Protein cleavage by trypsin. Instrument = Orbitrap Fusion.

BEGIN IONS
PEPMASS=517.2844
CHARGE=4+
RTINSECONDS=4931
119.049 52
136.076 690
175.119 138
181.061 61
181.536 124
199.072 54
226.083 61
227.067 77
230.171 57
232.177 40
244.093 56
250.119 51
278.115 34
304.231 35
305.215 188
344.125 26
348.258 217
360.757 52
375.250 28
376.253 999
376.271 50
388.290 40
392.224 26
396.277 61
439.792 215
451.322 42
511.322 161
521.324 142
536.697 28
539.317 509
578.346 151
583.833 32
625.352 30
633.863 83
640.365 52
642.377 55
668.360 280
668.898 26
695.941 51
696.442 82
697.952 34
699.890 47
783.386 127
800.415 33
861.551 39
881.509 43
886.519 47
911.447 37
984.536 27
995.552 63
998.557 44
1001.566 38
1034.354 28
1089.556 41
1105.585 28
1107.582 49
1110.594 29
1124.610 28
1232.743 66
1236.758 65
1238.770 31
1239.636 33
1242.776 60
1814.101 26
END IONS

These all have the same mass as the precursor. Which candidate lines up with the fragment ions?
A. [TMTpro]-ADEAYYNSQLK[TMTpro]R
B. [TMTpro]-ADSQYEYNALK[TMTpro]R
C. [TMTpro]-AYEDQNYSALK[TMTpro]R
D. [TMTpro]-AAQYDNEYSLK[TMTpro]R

(C)
Tally of matched b and y ions: 3 for A, 4 for B, 13 for C and 3 for D.

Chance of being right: 0.99
Ions assigned:
- b1, 376.253
- imm. Y, 136.076
- b2, 539.317
- b3, 668.360
- a1, 348.258
- y5(2+), 439.792
- cleaved tag, 305.215
- a2, 511.322
- y7(2+), 578.346
- y6(2+), 521.324
- y1, 175.119
- b4, 783.386
- y8-NH3(2+), 633.863
- y4(2+), 396.277
- internal DQ, 244.093
- y8(2+), 642.377
- y3(2+), 360.757
- a3, 640.365
- internal NY-CO, 250.119
- y9(2+), 699.890
- y5-NH3, 861.551
- b5, 911.447
- internal NY, 278.115